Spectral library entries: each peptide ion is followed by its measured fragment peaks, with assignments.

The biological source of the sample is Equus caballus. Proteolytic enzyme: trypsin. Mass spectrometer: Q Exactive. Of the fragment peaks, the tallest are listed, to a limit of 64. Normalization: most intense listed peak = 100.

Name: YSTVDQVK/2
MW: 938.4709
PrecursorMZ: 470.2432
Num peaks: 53
130.086 7 y1-NH3
130.106 4
136.076 100 immonium Y
143.082 5
147.113 10 y1
155.118 2
157.109 4
158.093 2
161.092 3 ST-CO internal
171.077 3 ST-H2O internal
173.129 7 TV-CO internal
175.119 4
178.087 13
183.113 3 TV-H2O internal
186.113 3
189.087 4 ST internal
199.108 3
201.124 5 TV internal
203.139 16
209.092 3
215.103 2 VD internal
223.108 16 a2
226.119 14
227.103 6
229.155 2 y2-NH3
233.092 3 b2-H2O
240.134 4
244.093 9 DQ internal
246.181 6 y2
251.103 4 b2
258.145 3
268.130 5
270.145 2
273.155 5
276.967 2
294.977 1
300.192 74
316.151 2 TVD internal
343.162 8 VDQ internal
355.198 4
356.229 3 y3-H2O
357.213 6 y3-NH3
370.953 2
374.240 3 y3
386.240 2
428.286 7
444.208 2 TVDQ internal
489.267 10 y4
588.335 5 y5
643.376 3
654.383 14
689.384 7 y6
776.416 7 y7
Confidence: almost certain

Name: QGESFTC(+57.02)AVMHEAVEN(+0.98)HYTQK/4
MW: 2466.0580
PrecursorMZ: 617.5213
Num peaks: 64
130.050 34
130.087 34 y1-NH3
133.043 43 immonium C(cam)
136.076 41 immonium Y
141.066 42
143.118 19
147.113 43 y1
155.081 22
156.077 20
158.092 16 a2
166.086 16
168.077 35 b2-H2O
169.061 78 b2-NH3
171.076 57
175.119 24
176.107 25
186.087 33 b2
187.071 22
199.071 42
204.080 18
207.113 100
217.082 19
221.128 24
225.098 21
230.114 21
232.075 22
235.108 21
239.114 15
240.134 15
242.114 18
257.161 20 y2-H2O
258.145 43 y2-NH3
262.086 21
267.108 33
269.107 46
275.171 17 y2
283.140 72
297.120 16 b3-H2O
298.103 42 b3-NH3
301.130 16
315.130 16 b3
331.143 26 C(+57.02)AV internal
333.123 22 TC(+57.02)A internal
354.177 34
367.124 36
376.219 49 y3
384.150 17 b4-H2O
385.133 25 b4-NH3
398.149 26 MHE internal
531.221 16 b5-H2O
539.282 52 y4
561.287 15
568.255 27
614.256 18
660.346 18
676.341 62 y5
681.284 15
791.367 30 y6
863.336 18 b8-H2O
881.557 98
920.409 23 y7
952.594 20
962.404 17 b9-H2O
1090.519 17 y9
Confidence: almost certain